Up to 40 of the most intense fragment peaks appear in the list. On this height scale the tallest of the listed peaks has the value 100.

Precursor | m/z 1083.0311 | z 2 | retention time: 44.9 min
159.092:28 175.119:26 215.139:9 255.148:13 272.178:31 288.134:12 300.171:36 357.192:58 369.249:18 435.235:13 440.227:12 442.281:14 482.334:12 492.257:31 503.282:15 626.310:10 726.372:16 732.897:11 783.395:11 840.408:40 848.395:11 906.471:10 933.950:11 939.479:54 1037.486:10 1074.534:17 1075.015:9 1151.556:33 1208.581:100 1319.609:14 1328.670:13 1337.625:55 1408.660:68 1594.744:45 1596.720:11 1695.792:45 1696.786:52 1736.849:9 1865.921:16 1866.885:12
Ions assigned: 159.092 is imm(W), 175.119 is y1, 215.139 is int IT, 272.178 is a2, 288.134 is int TW, 300.171 is b2, 357.192 is b3, 435.235 is y3, 492.257 is y4, 726.372 is y6, 783.395 is y7, 840.408 is y8, 848.395 is y16^2+, 939.479 is y9, 1037.486 is y10-NH3, 1151.556 is y11, 1208.581 is y12, 1319.609 is y13-H2O, 1337.625 is y13, 1408.660 is y14, 1594.744 is y15, 1695.792 is y16, 1696.786 is y16 M+1
Proposed peptide: WLGITWAEGPDVGGPHGPYR
Est. probability: 99%
Modified residues: none; Molecular formula: C101H141N27O27; Monoisotopic mass: 2164.0490 Da; Precursor mass error: -0.6 ppm; Matched intensity: 79%; Precursor neutral mass: 2164.048 Da; Order taken from the database: W1-L2, P10-D11, P15-H16, P18-Y19

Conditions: Digestion of the proteins employed trypsin. Instrument = Q Exactive.